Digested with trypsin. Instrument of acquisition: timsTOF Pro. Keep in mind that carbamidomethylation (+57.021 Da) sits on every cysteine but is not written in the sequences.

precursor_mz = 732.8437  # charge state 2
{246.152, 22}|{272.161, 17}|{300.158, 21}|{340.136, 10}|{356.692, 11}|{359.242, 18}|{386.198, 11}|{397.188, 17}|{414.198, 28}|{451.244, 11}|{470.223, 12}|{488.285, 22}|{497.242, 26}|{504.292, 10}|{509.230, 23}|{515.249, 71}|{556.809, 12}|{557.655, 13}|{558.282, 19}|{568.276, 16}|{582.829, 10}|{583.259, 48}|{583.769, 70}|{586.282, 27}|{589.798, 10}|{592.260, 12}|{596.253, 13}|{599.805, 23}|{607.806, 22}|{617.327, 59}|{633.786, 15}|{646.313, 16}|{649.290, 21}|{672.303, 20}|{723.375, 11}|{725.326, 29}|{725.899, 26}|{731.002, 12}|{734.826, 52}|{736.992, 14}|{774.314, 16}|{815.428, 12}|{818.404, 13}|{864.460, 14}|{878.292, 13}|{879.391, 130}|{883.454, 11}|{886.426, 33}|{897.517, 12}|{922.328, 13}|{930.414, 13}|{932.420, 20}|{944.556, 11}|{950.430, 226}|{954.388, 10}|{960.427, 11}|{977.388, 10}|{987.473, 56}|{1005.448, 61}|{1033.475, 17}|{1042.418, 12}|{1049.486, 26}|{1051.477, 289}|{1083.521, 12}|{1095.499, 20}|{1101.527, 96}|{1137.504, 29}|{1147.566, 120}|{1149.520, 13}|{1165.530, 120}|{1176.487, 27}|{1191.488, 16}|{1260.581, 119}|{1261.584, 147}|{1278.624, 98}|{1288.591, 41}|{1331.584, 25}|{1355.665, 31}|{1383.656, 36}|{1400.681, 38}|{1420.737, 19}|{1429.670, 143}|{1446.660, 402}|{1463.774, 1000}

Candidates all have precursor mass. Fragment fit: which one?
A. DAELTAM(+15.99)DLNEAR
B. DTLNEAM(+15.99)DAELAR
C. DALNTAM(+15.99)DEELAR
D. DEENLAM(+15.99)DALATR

The peptide is DALNTAM(+15.99)DEELAR (C).

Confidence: 99%
Identified fragments:
y(9) 1051.477
y(8) 950.430
y(11)-NH3 1261.584
y(7) 879.391
y(10) 1165.530
y(11)-H2O 1260.581
y(11) 1278.624
y(10)-CH4SO 1101.527
b(5) 515.249
y(5) 617.327
y(9)-CH4SO 987.473
y(10) 2+ 583.259
y(8)-CH4SO 886.426
b(4) 414.198
b(6) 586.282
b(5)-H2O 497.242
y(2) 246.152
y(4) 488.285
b(3) 300.158
y(8)-H2O 932.420
y(3) 359.242
y(9)-H2O 1033.475
a(3) 272.161
b(6)-H2O 568.276
b(9) 977.388